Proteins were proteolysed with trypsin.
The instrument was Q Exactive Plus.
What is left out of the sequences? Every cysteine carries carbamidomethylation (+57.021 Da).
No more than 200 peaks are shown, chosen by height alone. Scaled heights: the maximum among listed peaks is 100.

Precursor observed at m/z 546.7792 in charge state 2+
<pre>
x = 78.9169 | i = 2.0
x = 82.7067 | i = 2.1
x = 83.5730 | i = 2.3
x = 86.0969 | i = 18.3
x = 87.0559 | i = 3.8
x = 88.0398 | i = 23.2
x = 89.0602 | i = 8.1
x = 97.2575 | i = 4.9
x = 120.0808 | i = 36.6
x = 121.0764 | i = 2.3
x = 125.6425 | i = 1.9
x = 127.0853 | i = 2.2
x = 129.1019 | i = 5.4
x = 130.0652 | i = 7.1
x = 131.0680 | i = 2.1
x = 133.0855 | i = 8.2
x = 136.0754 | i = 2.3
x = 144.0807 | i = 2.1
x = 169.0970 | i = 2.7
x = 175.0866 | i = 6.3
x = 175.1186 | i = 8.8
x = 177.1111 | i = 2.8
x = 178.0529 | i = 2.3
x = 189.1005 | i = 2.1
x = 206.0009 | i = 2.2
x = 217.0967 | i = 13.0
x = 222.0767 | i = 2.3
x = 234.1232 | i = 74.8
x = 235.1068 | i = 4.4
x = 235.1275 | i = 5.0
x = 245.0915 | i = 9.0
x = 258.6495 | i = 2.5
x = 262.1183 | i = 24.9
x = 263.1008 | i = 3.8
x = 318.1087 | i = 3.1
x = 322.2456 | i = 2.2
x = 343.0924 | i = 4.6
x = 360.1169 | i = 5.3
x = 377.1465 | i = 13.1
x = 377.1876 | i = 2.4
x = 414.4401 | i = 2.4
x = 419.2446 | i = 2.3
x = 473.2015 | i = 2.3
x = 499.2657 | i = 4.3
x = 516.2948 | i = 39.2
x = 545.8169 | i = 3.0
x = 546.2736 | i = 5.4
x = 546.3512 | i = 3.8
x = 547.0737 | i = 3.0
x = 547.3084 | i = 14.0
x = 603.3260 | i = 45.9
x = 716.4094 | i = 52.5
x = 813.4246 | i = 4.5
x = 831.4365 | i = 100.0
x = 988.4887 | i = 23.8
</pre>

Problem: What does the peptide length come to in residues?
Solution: 9 residues.

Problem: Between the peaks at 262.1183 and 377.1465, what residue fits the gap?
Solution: The gap equals 115.0282 and corresponds to aspartate (D), which has a residue mass of 115.0269.

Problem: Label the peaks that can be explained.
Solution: y1 at 175.1186; y3 at 419.2446; y4 at 516.2948; y4 2+ at 258.6495; y5 at 603.3260; y6 at 716.4094; y7 at 831.4365; b2 at 262.1183; b3 at 377.1465; y4-NH3 at 499.2657; y7-H2O at 813.4246; b2-NH3 at 245.0915; b3-NH3 at 360.1169; b4-NH3 at 473.2015; a1 at 87.0559; a2 at 234.1232; internal FD-CO at 235.1068; internal FD at 263.1008; immonium L/I at 86.0969; immonium D at 88.0398; immonium F at 120.0808; a2 13C at 235.1275

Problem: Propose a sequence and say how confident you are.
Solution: NFDLSPLMR
Certainty: 99%

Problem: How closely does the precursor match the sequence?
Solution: Error +0.4 ppm vs. calculated m/z 546.7790.

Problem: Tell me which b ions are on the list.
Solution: b2 and b3.